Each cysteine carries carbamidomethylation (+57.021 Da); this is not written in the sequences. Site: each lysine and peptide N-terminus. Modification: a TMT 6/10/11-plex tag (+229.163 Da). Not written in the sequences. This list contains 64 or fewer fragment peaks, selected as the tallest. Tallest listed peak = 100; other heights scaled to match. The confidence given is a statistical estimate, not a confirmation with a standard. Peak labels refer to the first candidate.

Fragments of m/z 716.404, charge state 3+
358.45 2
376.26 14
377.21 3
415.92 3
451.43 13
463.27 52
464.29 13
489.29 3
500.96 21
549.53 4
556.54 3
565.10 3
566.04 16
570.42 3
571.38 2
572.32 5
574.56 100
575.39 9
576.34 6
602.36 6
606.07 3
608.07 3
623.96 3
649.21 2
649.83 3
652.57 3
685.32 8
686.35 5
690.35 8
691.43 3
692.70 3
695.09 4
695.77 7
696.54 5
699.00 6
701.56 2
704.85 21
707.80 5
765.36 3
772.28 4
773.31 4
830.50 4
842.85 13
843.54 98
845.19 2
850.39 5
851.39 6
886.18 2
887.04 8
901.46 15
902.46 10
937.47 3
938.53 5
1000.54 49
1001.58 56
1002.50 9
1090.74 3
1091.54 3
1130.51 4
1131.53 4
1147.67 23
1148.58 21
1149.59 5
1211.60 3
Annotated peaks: 376.26 (y1), 463.27 (y2), 690.35 (y4), 850.39 (y5), 937.47 (y6), 1147.67 (y8), 574.56 (y8^2+), 623.96 (y9^2+), 489.29 (b2), 602.36 (b3), 830.50 (b5), 901.46 (b6), 451.43 (b6^2+), 1000.54 (b7), 500.96 (b7^2+), 842.85 (b13^2+), 377.21 (y1 iso1), 464.29 (y2 iso1), 691.43 (y4 iso1), 902.46 (b6 iso1)
Top hit: QMLLDAVPLSCNISK
How sure: almost certain
Alternatives: nothing close
Mods: only the fixed ones
Elemental formula: C88[13C]8H165N21[15N]2O27S2
Intensity explained: 49%
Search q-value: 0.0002
From protein: CAP-Gly domain-containing linker protein 4 (CLIP4, Q8N3C7)
Protein's organism: Homo sapiens
Measured neutral mass: 2146.190 Da
Order taken from the database: Q1-M2, L4-D5, P8-L9, N12-I13

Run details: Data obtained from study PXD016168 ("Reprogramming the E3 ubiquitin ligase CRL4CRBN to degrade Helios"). Species of origin: Homo sapiens. For digestion, trypsin was used. Tandem mass spectra were obtained on Orbitrap Fusion Lumos by means of CID fragmentation. Fragments were measured at unit resolution, so match them within 0.5 m/z.